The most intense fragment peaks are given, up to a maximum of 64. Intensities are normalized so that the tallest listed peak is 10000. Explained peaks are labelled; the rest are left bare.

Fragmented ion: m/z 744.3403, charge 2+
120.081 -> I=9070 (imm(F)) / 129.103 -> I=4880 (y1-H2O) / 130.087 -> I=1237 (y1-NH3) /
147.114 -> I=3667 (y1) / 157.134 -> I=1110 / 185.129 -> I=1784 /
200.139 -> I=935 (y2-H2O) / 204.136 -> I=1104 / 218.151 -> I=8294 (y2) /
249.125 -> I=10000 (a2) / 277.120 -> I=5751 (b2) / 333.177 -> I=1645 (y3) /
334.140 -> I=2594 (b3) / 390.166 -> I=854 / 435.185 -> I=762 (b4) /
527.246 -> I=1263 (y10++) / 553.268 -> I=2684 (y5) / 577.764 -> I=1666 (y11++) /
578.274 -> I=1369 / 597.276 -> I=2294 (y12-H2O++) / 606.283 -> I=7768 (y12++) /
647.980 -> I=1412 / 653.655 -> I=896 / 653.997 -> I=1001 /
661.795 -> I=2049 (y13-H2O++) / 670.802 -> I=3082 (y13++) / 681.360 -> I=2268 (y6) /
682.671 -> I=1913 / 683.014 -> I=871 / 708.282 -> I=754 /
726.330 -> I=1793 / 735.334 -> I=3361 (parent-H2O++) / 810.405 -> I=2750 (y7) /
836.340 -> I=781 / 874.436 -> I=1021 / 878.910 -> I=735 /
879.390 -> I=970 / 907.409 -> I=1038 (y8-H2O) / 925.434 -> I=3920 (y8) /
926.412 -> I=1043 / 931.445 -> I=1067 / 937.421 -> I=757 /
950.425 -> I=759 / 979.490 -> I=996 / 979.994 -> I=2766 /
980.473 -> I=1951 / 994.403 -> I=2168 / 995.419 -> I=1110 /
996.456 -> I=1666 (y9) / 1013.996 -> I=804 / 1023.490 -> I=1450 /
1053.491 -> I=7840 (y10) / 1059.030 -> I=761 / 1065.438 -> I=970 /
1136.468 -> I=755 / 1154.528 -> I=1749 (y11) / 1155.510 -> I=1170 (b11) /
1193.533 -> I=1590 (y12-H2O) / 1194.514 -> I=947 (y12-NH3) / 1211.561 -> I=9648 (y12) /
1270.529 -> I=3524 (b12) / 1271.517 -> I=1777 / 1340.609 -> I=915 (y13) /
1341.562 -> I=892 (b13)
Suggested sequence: FEGTGADEKGYDAK (firm, 99%)
Mods: none; Molecular formula: C64H94N16O25; Error: +5.7 ppm; Intensity explained: 75%; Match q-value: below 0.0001; From protein: GDP-mannose 4,6-dehydratase (gmd, A0A4P6HLG2); Position in protein: 277-290; Neutral mass: 1486.666 Da

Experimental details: The sample: material: cells; genotype: wild type; treatment: electron donor: ethanol; dose: 20 mM; medium: sulfate basal medium with cobalt and vitamin B12; time: mid-exponential phase. Digest: trypsin. Run on Orbitrap Exploris 480, fragmented with HCD.